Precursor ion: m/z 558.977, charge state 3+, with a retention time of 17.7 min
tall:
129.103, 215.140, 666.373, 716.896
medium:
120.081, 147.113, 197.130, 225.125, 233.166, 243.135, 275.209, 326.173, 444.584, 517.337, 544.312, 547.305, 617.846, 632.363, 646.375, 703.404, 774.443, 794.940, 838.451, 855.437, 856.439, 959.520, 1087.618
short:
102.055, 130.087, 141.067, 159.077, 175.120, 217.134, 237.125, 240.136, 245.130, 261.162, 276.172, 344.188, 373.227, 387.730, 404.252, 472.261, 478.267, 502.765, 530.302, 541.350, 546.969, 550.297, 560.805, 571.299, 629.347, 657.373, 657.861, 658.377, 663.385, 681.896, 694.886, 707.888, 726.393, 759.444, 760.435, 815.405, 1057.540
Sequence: ELTPFKGQAADLEKK
Probability correct: 0.99
PTMs: none
Chemical formula: C75H123N19O24
Theoretical neutral mass: 1673.8988 Da
Intensity explained: 69%
From protein: Uncharacterized protein (DVU_0851, Q72DS8)
Species: Nitratidesulfovibrio vulgaris
Order taken from the database: E1-L2, G7-Q8
Fragment ions: 666.373 is y12(2+), 215.140 is a2, 129.103 is y1-18, 716.896 is y13(2+), 444.584 is y12(3+), 959.520 is y9, 617.846 is y11(2+), 243.135 is b2, 326.173 is b3-18, 544.312 is y10(2+), 632.363 is y5, 275.209 is y2, 774.443 is y7, 703.404 is y6, 120.081 is imm F, 517.337 is y4, 147.113 is y1, 1087.618 is y10, 225.125 is b2-18, 217.134 is internal PF-28, 478.267 is y13(3+), 657.861 is y12-17(2+), 707.888 is y13-18(2+), 245.130 is internal PF, 373.227 is internal PFK, 102.055 is a1, 629.347 is internal PFKGQA, 657.373 is y12-18(2+), 276.172 is internal FK, 130.087 is y1-17, 404.252 is y3

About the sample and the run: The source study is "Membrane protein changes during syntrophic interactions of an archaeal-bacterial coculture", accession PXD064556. Organisms in this study: Nitratidesulfovibrio vulgaris str. Hildenborough and Methanococcus maripaludis S2. Sample details: material: whole cells; medium: CCMA medium, anaerobic, 37 °C; time: stationary phase. Digestion enzyme: trypsin. Instrument: Orbitrap Exploris 480 (fragmentation by HCD).